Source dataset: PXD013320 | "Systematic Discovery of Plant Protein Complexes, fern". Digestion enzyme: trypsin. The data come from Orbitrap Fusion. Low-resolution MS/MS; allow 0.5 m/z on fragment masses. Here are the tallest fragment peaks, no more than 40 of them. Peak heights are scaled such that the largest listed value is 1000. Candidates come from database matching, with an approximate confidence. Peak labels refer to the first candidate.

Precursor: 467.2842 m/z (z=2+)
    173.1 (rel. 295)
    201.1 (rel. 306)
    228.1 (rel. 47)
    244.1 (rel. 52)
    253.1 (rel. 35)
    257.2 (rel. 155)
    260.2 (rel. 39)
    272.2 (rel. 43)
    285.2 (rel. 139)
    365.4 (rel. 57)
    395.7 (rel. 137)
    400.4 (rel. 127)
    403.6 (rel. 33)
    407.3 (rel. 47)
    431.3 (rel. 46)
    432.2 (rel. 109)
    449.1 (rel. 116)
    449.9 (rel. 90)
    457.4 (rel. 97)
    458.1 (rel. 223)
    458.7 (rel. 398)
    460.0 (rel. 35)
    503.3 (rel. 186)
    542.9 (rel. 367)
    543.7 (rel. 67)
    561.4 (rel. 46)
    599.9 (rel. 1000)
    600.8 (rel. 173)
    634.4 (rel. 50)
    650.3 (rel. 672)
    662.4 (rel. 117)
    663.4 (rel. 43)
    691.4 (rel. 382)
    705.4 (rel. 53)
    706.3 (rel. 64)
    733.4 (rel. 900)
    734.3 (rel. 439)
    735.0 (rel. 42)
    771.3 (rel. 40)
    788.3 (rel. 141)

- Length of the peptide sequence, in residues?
  A total of 9 residues.

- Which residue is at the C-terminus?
  Residue: lysine (K).

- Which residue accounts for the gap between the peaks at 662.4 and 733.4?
  The separation is 71.0, consistent with alanine (A) at residue mass 71.0.

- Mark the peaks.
  173.1 (a(2)) | 201.1 (b(2)) | 244.1 (a(3)) | 272.2 (b(3)) | 458.7 (precursor-H2O++) | 561.4 (y(5)) | 662.4 (y(6)) | 663.4 (y(6) M+1) | 733.4 (y(7)) | 734.3 (y(7) M+1)

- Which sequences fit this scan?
  SIATTLLSK
Estimated confidence: fairly high, 95%
Also possible: none

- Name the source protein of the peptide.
  NEDD8-activating enzyme E1 regulatory subunit (KP509_11G013600, A0A8T2TM77), residues 475 to 483.

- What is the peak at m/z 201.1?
  For m/z 201.1, the assignment is b(2): the first 2 residues (SI), charge 1+.

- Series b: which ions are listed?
  b2 and b3.

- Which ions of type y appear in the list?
  y5, y6 and y7.